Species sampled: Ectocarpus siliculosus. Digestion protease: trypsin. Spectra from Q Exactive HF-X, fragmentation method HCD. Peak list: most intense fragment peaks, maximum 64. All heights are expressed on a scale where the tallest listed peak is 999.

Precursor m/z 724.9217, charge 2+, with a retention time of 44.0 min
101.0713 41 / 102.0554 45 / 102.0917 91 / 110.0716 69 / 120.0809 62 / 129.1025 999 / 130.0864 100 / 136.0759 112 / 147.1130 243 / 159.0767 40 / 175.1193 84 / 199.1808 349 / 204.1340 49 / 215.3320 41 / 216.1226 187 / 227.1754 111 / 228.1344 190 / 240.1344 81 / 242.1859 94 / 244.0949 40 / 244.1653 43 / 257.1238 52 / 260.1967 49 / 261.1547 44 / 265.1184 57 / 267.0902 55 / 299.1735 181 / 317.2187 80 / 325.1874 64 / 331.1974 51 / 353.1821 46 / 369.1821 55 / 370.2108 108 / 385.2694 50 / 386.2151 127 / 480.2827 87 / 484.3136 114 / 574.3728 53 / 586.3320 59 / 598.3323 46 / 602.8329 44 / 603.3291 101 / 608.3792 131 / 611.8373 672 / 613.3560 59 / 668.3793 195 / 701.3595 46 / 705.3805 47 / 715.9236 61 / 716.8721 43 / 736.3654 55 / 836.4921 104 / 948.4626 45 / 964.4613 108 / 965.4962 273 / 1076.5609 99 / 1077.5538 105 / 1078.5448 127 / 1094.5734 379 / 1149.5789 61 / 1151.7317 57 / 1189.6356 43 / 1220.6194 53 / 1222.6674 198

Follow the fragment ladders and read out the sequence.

Taking the precursor at m/z 724.9217 with its charge of 2+, we get a neutral mass of 1447.829 Da.

From the C-terminus, the y series, with water plus one proton (19.018) as its origin:
y1 147.1130: +128.0952 = K
y2 260.1967: +113.0837 = L/I
y3 317.2187: +57.0220 = G
y4 480.2827: +163.0640 = Y
y5 608.3792: +128.0965 = K
y7 836.4921: +228.1129 = possibly D + L/I, or E + V, or M + P (order not shown)
y9 1094.5734: +258.0813 = maybe E + E
y10 1222.6674: +128.0940 = K
Last y -> MH+ (whole peptide): 226.17 = maybe L/I + L/I

From the N-terminus, the b series, with one proton (1.007) as its origin:
b2 227.1754: +226.1681 = maybe L/I + L/I
b4 484.3136: +257.1382 = possibly E + K, or R + T (order not shown)
b5 613.3560: +129.0424 = E

b 484.3136 plus y 1094.5734 differs from the neutral mass plus two protons by 129.04 = E

These steps get as far as {226.1681}KEE{228.1129}KYGLK, leaving the gaps open. L is written for L/I.

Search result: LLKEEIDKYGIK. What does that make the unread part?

LL weighs 226.168, for the gap of 226.1681.
ID weighs 228.111, for the gap of 228.1129.
The peptide's calculated mass is 1447.829 Da.

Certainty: 0.99
Ions assigned:
147.1130,y1
260.1967,y2
317.2187,y3
480.2827,y4
608.3792,y5
836.4921,y7
1094.5734,y9
1222.6674,y10
611.8373,y10^2+
668.3793,y11^2+
227.1754,b2
484.3136,b4
613.3560,b5
129.1025,y1-18
130.0864,y1-17
242.1859,y2-18
1076.5609,y9-18
1077.5538,y9-17
602.8329,y10-18^2+
603.3291,y10-17^2+
199.1808,a2
715.9236,precursor-18^2+
102.0554,E immonium
136.0759,Y immonium